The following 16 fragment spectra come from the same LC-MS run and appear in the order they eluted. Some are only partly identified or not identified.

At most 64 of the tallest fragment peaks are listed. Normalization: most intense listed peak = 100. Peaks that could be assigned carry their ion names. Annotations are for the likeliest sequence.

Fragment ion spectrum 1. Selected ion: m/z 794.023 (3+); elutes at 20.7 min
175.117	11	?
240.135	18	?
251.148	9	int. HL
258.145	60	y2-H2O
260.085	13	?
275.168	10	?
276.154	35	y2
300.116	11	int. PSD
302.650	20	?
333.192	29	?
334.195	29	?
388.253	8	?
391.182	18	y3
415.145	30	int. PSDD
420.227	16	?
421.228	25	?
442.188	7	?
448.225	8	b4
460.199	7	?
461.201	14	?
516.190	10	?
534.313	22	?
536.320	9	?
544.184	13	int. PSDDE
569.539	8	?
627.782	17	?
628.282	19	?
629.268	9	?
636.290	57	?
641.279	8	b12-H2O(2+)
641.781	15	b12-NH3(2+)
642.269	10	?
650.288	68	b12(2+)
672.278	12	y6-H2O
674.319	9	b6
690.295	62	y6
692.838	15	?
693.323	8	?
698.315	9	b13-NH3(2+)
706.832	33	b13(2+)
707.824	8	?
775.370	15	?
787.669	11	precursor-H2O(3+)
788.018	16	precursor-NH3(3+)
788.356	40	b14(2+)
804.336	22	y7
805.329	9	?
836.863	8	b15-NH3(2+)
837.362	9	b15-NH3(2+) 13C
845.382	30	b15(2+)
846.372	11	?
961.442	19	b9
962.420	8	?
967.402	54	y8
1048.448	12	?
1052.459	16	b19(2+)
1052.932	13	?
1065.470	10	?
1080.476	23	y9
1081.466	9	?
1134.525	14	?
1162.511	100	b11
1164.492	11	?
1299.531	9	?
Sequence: AGYRPEASESNHLYNPSDDEK isolated at M+1
Confidence: very high
Next best: none close
PTMs: none
Calculated monoisotopic mass: 2378.0411 Da
Backbone bonds with an ion: 10 of 20
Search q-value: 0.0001

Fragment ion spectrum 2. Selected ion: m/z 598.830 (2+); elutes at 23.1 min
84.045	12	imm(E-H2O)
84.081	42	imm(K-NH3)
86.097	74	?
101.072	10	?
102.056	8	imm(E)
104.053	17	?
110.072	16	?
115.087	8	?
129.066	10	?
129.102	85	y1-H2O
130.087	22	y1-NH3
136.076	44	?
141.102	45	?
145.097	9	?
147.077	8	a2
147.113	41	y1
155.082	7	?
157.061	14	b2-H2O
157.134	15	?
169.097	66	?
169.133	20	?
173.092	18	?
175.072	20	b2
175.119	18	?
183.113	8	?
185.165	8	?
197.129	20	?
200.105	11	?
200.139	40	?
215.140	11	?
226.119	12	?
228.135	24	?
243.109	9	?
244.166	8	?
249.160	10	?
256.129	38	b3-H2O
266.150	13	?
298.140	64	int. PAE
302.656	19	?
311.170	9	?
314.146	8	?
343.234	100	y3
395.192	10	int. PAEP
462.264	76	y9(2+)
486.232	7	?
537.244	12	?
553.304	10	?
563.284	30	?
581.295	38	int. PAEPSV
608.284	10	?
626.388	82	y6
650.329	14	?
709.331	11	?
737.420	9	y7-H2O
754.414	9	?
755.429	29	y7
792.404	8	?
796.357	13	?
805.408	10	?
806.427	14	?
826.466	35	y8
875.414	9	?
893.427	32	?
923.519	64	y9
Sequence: SSVPAEPSVPVK
Confidence: very high
Next best: none close
PTMs: none
Calculated monoisotopic mass: 1195.6449 Da
Backbone bonds with an ion: 7 of 11
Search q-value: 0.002
Cleavage: one end was not made by the enzyme

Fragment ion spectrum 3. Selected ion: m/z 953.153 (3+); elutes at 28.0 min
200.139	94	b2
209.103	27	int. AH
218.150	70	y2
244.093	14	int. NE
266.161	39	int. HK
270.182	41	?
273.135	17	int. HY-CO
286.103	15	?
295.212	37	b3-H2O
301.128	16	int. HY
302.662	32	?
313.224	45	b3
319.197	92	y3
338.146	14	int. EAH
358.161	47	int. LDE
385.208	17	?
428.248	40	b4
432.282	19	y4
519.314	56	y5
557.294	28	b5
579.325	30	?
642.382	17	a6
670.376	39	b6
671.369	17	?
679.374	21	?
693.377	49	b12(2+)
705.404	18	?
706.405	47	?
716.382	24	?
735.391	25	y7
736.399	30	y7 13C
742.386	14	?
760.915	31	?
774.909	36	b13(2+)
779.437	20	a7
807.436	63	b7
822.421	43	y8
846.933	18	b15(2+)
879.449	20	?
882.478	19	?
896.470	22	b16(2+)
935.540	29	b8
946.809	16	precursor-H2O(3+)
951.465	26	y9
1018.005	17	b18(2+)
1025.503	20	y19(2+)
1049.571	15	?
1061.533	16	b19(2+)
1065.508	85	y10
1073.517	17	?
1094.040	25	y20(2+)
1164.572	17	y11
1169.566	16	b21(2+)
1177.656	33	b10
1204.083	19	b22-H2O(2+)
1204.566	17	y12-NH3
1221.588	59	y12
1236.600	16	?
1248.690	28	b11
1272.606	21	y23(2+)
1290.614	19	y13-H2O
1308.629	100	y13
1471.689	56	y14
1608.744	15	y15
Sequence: AKLDEIHKLEAHYSGVNESSESLTAK isolated at M+1
Confidence: very high
Next best: none close
PTMs: none
Calculated monoisotopic mass: 2855.4301 Da
Backbone bonds with an ion: 21 of 25
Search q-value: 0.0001

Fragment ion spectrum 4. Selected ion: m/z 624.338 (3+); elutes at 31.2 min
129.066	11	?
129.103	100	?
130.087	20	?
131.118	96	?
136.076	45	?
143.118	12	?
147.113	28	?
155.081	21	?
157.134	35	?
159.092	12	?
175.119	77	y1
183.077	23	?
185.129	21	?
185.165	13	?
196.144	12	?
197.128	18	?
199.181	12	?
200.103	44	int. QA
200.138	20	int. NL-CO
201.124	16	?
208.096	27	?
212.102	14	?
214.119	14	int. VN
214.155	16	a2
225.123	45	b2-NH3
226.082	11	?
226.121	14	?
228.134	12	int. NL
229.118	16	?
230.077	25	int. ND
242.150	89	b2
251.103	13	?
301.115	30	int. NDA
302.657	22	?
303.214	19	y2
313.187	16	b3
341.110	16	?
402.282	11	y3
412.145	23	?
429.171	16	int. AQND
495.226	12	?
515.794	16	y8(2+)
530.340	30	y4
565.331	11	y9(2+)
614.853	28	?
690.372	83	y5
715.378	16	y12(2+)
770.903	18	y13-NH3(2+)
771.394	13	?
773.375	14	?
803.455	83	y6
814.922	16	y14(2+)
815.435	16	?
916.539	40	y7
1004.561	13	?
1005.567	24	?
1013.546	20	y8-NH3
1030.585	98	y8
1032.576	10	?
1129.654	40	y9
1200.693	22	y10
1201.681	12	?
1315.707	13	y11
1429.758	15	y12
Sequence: LQAQNDAVNLLC(cam)QVKR isolated at M+1
Confidence: very high
Next best: none close
PTMs: carbamidomethylation on C12
Calculated monoisotopic mass: 1868.9891 Da
Backbone bonds with an ion: 14 of 15
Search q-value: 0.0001

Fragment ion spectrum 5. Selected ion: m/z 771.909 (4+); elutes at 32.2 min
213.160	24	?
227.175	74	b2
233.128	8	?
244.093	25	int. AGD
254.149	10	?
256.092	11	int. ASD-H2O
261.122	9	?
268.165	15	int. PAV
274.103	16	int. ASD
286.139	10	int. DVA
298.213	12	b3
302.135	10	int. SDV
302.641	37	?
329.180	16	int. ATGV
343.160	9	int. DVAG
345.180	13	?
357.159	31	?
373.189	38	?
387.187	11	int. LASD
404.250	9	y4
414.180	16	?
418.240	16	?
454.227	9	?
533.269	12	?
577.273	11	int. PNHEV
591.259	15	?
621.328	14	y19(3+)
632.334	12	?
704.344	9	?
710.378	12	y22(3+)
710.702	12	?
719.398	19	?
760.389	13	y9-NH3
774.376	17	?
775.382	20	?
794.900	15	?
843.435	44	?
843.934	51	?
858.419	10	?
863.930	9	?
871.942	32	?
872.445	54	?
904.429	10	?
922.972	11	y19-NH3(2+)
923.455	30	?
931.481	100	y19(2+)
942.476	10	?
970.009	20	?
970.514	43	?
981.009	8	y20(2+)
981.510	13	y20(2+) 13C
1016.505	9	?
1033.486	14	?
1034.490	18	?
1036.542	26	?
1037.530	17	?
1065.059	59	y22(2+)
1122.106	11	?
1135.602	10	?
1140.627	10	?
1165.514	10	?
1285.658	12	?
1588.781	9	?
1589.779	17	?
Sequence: LLASDVAGDLPAVPNHEVPRPSASSAGATGVK isolated at M+1
Confidence: low
Next best: none close

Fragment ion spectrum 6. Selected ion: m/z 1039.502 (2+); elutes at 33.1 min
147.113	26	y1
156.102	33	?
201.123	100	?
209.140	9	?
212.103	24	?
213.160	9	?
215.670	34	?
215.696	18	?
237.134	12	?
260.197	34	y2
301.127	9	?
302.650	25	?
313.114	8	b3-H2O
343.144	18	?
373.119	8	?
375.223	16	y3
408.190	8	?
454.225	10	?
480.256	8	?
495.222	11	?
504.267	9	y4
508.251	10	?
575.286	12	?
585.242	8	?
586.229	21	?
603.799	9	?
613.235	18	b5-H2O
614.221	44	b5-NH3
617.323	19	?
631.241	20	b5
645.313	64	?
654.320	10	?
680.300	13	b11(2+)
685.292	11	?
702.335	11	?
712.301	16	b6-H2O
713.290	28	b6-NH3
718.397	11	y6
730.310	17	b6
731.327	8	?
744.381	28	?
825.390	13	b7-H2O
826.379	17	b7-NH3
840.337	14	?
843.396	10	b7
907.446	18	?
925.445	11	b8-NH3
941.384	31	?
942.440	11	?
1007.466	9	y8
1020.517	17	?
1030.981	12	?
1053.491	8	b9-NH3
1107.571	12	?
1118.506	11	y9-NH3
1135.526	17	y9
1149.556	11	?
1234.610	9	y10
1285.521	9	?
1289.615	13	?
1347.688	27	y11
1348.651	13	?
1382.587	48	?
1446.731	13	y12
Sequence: QSDYHVLVQC(cam)ETLEDLK isolated at M+1
Confidence: very high
Next best: none close
PTMs: carbamidomethylation on C10
Calculated monoisotopic mass: 2075.9834 Da
Backbone bonds with an ion: 10 of 16
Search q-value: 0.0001

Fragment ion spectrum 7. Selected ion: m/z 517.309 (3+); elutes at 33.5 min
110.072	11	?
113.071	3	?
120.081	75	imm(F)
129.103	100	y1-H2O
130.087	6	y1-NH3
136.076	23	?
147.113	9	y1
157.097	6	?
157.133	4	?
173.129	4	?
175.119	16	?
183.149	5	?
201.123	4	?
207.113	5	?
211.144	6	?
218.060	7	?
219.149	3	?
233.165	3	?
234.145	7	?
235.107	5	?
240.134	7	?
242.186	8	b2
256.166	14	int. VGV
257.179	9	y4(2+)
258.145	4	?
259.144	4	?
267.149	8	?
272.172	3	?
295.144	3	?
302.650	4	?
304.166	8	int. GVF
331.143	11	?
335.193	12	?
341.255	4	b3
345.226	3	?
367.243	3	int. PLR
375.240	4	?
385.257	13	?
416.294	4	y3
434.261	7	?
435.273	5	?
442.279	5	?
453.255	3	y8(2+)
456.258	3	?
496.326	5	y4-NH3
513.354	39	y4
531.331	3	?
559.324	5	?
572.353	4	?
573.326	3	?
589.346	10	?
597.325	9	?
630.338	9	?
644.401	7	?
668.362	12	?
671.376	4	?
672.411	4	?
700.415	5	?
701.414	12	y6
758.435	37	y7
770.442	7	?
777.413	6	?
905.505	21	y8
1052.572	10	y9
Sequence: IKVGVFFGGMPLRK isolated at M+1
Confidence: very high
Next best: none close
PTMs: none
Calculated monoisotopic mass: 1547.9010 Da
Backbone bonds with an ion: 9 of 13
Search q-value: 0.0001

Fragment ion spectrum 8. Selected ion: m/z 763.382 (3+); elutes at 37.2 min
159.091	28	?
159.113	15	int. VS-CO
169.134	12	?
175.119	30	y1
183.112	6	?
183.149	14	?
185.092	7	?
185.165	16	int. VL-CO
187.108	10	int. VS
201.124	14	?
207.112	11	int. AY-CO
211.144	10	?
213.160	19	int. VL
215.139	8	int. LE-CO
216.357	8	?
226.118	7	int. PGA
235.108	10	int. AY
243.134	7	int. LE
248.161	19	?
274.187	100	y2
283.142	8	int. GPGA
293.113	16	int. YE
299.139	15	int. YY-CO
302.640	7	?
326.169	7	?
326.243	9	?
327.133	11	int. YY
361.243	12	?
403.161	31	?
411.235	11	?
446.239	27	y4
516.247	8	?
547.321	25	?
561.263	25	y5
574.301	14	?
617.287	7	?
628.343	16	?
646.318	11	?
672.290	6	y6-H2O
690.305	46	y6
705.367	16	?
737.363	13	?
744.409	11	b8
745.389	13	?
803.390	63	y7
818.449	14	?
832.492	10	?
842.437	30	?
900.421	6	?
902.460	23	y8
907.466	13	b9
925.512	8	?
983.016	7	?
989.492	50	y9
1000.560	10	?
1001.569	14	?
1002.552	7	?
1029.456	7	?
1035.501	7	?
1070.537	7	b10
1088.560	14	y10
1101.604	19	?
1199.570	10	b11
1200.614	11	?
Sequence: GIKGPGAYYYEVSVLEDGDVR isolated at M+1
Confidence: very high
Next best: none close
PTMs: none
Calculated monoisotopic mass: 2286.1168 Da
Backbone bonds with an ion: 12 of 20
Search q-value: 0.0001

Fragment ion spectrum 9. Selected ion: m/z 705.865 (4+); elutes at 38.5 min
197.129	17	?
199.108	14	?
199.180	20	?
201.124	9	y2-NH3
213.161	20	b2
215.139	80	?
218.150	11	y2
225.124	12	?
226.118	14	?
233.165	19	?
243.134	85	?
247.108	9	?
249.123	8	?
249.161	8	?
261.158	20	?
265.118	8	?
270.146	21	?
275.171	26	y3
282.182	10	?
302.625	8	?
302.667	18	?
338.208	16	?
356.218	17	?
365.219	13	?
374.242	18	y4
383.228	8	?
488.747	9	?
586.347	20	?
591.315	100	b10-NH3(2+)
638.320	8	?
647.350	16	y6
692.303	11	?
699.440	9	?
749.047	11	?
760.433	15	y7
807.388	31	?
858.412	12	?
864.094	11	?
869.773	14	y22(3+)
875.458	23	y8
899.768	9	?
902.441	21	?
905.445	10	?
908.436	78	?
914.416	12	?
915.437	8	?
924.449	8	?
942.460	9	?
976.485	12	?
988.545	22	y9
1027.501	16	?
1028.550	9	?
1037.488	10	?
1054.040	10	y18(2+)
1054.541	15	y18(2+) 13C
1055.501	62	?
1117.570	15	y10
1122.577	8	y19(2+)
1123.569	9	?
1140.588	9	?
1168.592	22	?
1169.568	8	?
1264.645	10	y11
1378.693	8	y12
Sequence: VIYTVHDEIKDKNFELDLSWVGAK isolated at M+1
Confidence: low
Next best: VIYTVHDEIKDKN(deam)FELDLSWVGAK - very low
Deamidation and a 13C precursor both add about 1 Da.

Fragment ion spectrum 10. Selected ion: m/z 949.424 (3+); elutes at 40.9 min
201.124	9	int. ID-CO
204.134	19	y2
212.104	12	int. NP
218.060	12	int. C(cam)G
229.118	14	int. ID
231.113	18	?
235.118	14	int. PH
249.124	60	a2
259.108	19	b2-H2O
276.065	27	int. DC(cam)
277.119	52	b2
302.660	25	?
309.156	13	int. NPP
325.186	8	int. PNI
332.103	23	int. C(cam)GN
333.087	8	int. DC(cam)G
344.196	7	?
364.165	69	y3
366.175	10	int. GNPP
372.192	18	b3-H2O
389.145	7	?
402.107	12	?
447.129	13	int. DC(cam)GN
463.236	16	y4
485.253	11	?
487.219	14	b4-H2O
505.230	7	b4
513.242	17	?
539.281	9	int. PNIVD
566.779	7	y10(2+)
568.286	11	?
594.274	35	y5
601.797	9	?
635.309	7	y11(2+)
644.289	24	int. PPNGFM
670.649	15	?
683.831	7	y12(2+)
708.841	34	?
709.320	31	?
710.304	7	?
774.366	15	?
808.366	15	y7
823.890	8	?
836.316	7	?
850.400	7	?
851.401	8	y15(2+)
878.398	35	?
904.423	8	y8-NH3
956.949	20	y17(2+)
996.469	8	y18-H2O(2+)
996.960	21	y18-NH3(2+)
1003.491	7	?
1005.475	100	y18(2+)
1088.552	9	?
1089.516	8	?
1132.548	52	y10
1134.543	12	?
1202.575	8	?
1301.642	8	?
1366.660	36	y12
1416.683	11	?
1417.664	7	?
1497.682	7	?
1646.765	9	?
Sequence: EFIDC(cam)GNPPNGFMPHPNIVDMVC(cam)GK isolated at M+1
Confidence: very high
Next best: none close
PTMs: carbamidomethylation on C5 and carbamidomethylation on C23
Calculated monoisotopic mass: 2844.2492 Da
Backbone bonds with an ion: 13 of 24
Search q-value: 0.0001

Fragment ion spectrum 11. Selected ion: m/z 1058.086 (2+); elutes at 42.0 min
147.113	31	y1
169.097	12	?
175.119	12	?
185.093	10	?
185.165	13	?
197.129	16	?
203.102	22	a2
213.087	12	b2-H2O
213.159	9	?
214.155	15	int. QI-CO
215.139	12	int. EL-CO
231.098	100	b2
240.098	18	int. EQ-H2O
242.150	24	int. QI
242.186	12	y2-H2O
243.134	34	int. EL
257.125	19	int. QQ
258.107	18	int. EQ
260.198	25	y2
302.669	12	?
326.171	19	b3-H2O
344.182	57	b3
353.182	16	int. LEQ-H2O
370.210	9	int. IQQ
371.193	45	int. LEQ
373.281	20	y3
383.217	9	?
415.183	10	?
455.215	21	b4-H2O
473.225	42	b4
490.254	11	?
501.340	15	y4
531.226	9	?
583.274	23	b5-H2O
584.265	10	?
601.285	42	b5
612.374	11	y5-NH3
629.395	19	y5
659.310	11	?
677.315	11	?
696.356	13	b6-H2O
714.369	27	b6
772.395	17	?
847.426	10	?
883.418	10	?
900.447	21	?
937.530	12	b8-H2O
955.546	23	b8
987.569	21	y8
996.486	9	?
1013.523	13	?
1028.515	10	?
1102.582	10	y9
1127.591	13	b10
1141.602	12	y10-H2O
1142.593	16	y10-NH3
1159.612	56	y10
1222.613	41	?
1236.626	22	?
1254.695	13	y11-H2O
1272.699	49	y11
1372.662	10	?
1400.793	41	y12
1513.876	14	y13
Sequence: TELEQIKLGDMNIQQLIK isolated at M+1
Confidence: very high
Next best: none close
PTMs: none
Calculated monoisotopic mass: 2113.1453 Da
Backbone bonds with an ion: 14 of 17
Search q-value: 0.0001

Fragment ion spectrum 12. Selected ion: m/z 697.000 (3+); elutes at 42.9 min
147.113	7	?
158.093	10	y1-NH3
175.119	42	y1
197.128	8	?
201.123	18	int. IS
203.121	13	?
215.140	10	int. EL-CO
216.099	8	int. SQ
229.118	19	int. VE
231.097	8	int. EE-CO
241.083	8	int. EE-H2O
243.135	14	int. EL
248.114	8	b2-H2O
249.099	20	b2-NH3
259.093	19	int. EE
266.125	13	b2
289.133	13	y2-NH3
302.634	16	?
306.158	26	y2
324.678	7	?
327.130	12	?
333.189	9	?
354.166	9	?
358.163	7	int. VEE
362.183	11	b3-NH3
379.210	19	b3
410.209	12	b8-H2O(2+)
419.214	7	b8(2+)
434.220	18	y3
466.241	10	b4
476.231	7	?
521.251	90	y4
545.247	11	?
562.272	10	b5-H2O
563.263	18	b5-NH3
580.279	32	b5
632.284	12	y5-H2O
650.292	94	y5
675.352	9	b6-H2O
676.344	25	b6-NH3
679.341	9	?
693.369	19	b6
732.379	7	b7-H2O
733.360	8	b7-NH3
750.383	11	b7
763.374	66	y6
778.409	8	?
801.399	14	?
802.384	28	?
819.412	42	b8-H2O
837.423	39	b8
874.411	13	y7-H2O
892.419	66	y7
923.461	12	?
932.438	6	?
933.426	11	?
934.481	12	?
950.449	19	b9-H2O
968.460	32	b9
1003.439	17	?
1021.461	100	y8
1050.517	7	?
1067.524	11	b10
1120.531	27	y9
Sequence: QHISNIGSMVEELESQMR isolated at M+1
Confidence: very high
Next best: none close
PTMs: none
Calculated monoisotopic mass: 2086.9776 Da
Backbone bonds with an ion: 16 of 17
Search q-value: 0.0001

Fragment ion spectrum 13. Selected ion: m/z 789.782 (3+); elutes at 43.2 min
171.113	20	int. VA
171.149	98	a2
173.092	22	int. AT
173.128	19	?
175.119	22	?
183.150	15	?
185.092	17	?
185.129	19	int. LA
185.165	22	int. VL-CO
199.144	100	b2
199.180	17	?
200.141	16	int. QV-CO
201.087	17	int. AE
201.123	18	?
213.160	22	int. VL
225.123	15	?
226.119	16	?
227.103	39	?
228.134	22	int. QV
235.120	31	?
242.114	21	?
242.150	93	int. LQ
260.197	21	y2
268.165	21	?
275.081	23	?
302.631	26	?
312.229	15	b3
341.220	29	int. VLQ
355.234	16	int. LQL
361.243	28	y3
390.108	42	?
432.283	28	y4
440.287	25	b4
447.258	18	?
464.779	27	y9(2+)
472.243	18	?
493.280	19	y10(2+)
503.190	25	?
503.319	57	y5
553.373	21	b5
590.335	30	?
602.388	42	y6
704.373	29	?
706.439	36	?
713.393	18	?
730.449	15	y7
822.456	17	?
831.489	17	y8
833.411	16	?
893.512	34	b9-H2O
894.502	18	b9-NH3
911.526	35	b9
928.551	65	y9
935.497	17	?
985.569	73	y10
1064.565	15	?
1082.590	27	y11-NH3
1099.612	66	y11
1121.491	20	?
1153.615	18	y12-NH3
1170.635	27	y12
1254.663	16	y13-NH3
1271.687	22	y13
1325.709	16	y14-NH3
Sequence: VVLQLAESALATANGPTQVAATLK isolated at M+1
Confidence: very high
Next best: none close
PTMs: none
Calculated monoisotopic mass: 2365.3217 Da
Backbone bonds with an ion: 17 of 23
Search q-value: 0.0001

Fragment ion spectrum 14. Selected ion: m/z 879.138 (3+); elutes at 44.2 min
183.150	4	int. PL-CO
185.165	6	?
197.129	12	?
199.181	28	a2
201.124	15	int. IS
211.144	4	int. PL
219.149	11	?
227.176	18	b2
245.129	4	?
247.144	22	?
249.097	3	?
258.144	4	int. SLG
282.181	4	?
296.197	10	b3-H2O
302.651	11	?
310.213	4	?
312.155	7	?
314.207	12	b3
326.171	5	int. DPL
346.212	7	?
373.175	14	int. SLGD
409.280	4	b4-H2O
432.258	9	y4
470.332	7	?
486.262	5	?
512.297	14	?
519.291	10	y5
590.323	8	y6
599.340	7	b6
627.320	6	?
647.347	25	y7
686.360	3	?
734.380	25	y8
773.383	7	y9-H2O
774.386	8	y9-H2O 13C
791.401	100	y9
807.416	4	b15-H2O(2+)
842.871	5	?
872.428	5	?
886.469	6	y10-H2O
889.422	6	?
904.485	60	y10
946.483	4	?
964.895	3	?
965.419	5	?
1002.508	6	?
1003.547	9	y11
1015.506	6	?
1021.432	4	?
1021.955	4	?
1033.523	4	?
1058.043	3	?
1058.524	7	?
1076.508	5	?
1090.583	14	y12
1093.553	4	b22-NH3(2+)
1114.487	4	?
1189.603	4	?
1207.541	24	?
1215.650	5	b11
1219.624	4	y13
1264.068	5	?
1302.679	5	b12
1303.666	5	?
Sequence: IISLGDPLDKYSLESVLGSGASGTVR isolated at M+1
Confidence: very high
Next best: none close
PTMs: none
Calculated monoisotopic mass: 2633.3912 Da
Backbone bonds with an ion: 15 of 25
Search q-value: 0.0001

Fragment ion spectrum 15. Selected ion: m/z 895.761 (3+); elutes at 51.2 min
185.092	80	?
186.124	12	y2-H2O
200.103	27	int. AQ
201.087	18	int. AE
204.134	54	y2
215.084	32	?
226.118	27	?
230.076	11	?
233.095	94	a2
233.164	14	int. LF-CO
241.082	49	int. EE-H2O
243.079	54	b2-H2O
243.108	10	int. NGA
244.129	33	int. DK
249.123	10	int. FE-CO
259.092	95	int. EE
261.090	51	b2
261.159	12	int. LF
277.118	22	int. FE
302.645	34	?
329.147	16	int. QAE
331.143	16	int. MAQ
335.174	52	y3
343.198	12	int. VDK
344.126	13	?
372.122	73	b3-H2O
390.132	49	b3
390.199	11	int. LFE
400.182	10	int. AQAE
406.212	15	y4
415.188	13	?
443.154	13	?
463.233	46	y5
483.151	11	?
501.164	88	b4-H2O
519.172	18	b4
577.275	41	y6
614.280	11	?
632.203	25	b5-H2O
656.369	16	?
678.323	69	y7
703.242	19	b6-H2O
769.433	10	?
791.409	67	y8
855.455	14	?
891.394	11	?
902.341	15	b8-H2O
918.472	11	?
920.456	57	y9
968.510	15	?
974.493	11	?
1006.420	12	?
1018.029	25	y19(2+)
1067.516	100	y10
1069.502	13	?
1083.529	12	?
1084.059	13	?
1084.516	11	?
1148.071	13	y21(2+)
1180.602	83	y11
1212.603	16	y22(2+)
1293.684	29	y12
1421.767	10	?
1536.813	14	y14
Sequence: EMEEMAQAEVDKILFELTNGAMGK isolated at M+1
Confidence: very high
Next best: none close
PTMs: none
Calculated monoisotopic mass: 2683.2543 Da
Backbone bonds with an ion: 16 of 23
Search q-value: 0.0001

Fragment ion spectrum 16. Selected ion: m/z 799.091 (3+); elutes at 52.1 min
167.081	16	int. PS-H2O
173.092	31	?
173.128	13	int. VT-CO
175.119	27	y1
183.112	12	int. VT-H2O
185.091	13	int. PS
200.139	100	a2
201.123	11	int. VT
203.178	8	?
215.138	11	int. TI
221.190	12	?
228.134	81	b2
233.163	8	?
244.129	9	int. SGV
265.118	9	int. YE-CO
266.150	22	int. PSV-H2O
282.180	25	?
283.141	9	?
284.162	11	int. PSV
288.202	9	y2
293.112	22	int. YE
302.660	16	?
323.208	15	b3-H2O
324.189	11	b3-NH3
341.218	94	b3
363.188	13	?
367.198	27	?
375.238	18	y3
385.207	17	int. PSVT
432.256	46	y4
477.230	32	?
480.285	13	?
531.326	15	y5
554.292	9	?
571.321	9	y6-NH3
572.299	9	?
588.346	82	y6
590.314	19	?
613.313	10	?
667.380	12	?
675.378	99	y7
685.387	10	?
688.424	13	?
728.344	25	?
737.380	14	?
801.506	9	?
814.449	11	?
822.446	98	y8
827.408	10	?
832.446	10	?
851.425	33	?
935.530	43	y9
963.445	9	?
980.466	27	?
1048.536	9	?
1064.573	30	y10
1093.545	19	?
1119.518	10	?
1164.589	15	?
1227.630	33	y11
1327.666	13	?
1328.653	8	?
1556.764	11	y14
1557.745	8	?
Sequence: NLLPSVTIDDVYELFSGVGSLR isolated at M+1
Confidence: very high
Next best: none close
PTMs: none
Calculated monoisotopic mass: 2393.2478 Da
Backbone bonds with an ion: 14 of 21
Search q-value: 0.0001

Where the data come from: The sample comes from Echinococcus multilocularis. Sample details: material: metacestode vesicle tissue; method: nanoLC C18, Q Exactive, data-dependent label-free. Digestion: trypsin. Spectra were acquired by HCD fragmentation.